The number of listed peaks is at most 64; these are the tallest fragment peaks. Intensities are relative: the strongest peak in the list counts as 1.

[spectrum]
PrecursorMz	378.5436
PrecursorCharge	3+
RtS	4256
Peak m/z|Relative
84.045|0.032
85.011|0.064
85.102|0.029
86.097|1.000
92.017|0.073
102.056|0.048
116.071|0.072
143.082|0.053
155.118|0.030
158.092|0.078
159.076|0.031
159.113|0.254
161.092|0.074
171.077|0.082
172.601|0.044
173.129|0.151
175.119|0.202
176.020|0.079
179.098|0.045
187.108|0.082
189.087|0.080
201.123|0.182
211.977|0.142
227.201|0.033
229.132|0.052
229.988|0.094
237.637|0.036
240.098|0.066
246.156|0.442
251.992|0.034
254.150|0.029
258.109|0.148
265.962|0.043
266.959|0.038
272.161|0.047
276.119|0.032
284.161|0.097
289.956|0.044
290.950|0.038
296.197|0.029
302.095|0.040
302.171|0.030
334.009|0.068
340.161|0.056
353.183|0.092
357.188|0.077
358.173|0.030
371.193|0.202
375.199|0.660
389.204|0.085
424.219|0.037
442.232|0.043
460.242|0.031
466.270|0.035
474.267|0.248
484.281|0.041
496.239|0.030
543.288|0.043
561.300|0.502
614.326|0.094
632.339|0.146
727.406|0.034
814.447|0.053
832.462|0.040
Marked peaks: 175.119 [y1 +R], 246.156 [y2 +A], 375.199 [y3 +E], 474.267 [y4 +V], 237.637 [y4(2+)], 561.300 [y5 +S], 632.339 [y6 +A], 201.123 [b2 +IS], 302.171 [b3 +T], 389.204 [b4 +S], 158.092 [y1-NH3], 229.132 [y2-NH3], 357.188 [y3-H2O], 358.173 [y3-NH3], 179.098 [y3-H2O(2+)], 543.288 [y5-H2O], 614.326 [y6-H2O], 727.406 [y7-H2O], 814.447 [y8-H2O], 284.161 [b3-H2O], 371.193 [b4-H2O], 484.281 [b5-H2O], 173.129 [a2], 159.076 [internal-AS], 159.113 [internal-SV-CO], 161.092 [internal-ST-CO], 171.077 [internal-ST-H2O], 187.108 [internal-SV], 189.087 [internal-ST], 254.150 [internal-SLA-H2O], 258.109 [internal-STS-H2O], 272.161 [internal-SLA], 276.119 [internal-STS], 84.045 [imm(E-H2O)], 86.097 [imm(L/I)], 102.056 [imm(E)]
Putative IDs: {"ISTSLASVEAR": "high"}
Precursor mass error: +0.1 ppm
Explained intensity: 79%
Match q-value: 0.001
Order not fixed by the main ion series: I1-S2

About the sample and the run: organism=Arabidopsis thaliana. The study examines arginine methylation of the Arabidopsis silencing effector AGO1 and the PRMT enzymes responsible. An AGO1 protein band excised from SDS-PAGE was digested and analysed by LC-MS/MS to map symmetric and asymmetric arginine dimethylation sites. The sample: extract: in-gel trypsin digest. Proteins were subjected to digestion with trypsin. Tandem mass spectra were obtained on Q Exactive.